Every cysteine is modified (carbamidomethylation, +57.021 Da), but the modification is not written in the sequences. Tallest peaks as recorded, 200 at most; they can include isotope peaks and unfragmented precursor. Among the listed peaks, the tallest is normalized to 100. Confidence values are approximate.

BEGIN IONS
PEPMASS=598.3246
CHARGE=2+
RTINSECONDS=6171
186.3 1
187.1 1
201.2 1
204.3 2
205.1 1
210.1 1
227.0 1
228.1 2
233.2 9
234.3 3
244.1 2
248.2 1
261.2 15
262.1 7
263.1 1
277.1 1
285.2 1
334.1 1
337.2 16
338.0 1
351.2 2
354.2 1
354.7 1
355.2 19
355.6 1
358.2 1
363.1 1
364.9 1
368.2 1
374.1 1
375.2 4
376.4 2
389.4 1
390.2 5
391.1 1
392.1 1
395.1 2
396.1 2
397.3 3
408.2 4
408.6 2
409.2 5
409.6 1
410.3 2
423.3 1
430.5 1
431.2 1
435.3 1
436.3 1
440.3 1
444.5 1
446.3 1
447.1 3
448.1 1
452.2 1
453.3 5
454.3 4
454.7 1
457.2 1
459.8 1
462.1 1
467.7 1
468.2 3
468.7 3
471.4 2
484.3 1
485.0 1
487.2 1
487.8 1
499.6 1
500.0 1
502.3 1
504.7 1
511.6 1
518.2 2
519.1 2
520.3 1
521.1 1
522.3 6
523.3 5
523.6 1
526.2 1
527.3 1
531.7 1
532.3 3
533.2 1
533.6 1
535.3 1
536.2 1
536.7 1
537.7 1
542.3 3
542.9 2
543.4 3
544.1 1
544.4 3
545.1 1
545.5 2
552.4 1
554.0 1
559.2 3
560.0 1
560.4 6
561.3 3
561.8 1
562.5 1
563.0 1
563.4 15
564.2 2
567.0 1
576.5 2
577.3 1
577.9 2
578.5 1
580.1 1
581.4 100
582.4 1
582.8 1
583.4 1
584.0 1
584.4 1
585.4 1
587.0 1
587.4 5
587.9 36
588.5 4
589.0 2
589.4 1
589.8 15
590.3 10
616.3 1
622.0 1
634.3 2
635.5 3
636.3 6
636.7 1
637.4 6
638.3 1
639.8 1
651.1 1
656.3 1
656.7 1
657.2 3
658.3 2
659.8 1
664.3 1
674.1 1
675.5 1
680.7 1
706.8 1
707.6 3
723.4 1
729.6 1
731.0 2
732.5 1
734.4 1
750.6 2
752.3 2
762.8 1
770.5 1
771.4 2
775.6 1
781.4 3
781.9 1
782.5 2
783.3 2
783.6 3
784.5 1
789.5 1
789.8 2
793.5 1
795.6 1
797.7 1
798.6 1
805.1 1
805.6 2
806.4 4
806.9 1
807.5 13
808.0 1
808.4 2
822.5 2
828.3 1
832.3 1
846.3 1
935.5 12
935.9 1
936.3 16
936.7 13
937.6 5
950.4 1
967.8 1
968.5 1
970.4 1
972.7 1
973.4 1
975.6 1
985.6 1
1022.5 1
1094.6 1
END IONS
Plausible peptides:
1) IFEGINFLSR | 0.99
Chemical formula: C56H86N14O15 | Theoretical neutral mass: 1194.6397 Da | Error: -4.2 ppm | Intensity explained: 15% | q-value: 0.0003 | Taxon: Prymnesium parvum | Residues the ladder does not order: I1-F2, F7-L8, S9-R10
Peak assignments:
- 233.2: a2
- 261.2: b2
- 262.1: y2
- 390.2: b3
- 391.1: b3+i
- 447.1: b4
- 448.1: b4+i
- 468.2: y8^2
- 522.3: y4
- 532.3: a5
- 542.3: b5-H2O
- 560.4: b5
- 561.3: b5+i
- 636.3: y5
- 657.2: b6-NH3
- 806.4: y7
- 935.5: y8

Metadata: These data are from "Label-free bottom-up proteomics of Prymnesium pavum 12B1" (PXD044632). The sample analysed here came from Prymnesium parvum. The sample: strain: 12B1; material: lyophilized cell pellet; extract: tryptic peptides (urea/SDS lysate). Digestion was done with trypsin. Spectra were acquired by CID fragmentation; the instrument was Orbitrap Fusion. Fragment m/z values are accurate only to about 0.5.